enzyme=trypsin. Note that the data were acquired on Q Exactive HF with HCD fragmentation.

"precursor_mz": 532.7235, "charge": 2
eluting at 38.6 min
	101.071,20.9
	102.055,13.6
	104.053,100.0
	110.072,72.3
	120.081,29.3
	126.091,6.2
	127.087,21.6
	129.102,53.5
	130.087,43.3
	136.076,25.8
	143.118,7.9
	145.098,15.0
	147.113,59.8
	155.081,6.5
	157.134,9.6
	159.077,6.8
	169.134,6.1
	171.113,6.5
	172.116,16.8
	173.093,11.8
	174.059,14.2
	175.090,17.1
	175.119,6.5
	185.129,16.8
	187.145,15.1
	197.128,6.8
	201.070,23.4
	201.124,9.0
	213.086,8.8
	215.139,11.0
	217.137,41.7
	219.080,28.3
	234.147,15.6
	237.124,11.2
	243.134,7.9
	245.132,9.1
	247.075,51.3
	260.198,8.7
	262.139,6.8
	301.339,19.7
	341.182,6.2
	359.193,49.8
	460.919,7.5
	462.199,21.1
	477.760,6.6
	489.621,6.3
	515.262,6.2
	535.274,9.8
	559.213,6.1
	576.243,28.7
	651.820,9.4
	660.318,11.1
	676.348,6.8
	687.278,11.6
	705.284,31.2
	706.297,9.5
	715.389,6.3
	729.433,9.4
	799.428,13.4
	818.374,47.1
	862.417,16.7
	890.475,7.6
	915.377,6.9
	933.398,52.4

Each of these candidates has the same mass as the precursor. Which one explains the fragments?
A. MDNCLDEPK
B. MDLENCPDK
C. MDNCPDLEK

Choice B (MDLENCPDK).

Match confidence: near certain, 99%
Labelled peaks: 147.113 -> y1, 262.139 -> y2, 359.193 -> y3, 462.199 -> y4, 576.243 -> y5, 705.284 -> y6, 818.374 -> y7, 933.398 -> y8, 247.075 -> b2, 129.102 -> y1-H2O, 130.087 -> y1-NH3, 341.182 -> y3-H2O, 559.213 -> y5-NH3, 687.278 -> y6-H2O, 915.377 -> y8-H2O, 219.080 -> a2, 201.070 -> internal-CP, 213.086 -> internal-PD, 215.139 -> internal-LE-CO, 243.134 -> internal-LE, 102.055 -> imm(E), 104.053 -> imm(M)